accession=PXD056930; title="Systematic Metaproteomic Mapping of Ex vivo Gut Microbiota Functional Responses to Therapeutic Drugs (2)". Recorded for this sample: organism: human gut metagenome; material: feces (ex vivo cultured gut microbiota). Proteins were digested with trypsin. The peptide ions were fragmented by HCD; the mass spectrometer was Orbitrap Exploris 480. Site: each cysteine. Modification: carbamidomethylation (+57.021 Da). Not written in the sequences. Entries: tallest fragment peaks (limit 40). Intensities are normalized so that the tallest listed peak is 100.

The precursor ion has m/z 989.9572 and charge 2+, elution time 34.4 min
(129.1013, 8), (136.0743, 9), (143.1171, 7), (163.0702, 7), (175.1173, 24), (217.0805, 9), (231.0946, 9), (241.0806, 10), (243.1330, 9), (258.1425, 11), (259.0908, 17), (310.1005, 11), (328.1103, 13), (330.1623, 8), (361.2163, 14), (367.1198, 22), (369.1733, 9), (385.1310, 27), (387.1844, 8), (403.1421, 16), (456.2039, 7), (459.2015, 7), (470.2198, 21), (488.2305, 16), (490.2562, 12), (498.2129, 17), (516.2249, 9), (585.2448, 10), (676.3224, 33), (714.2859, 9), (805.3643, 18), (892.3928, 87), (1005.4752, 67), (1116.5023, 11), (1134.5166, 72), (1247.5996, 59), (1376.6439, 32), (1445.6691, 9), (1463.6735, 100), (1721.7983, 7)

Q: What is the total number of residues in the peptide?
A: Length: 18 residues.

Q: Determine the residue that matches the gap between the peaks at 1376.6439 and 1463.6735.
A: The gap is 87.0296, which matches serine (S), residue mass 87.0320.

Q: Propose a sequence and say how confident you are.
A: EESGISELEISEGEESVR
Probability correct: 0.99

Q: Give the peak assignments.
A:
y1: 175.1173
y3: 361.2163
y4: 490.2562
y6: 676.3224
y7: 805.3643
y8: 892.3928
y9: 1005.4752
y10: 1134.5166
y11: 1247.5996
y12: 1376.6439
y13: 1463.6735
b2: 259.0908
b4: 403.1421
b5: 516.2249
y10-H2O: 1116.5023
y13-H2O: 1445.6691
b2-H2O: 241.0806
b3-H2O: 328.1103
b4-H2O: 385.1310
b5-H2O: 498.2129
b6-H2O: 585.2448
b7-H2O: 714.2859
a2: 231.0946
a5: 488.2305
internal ES: 217.0805
internal EL: 243.1330
internal SGI: 258.1425
internal ISE: 330.1623
internal ESGI: 387.1844
internal SELE: 459.2015

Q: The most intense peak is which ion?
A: The peak at m/z 1463.6735 is assigned to y13, which represents the last 13 residues (SELEISEGEESVR), charge 1+.

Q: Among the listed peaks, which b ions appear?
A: b2, b4 and b5.

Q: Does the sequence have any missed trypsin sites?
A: None present.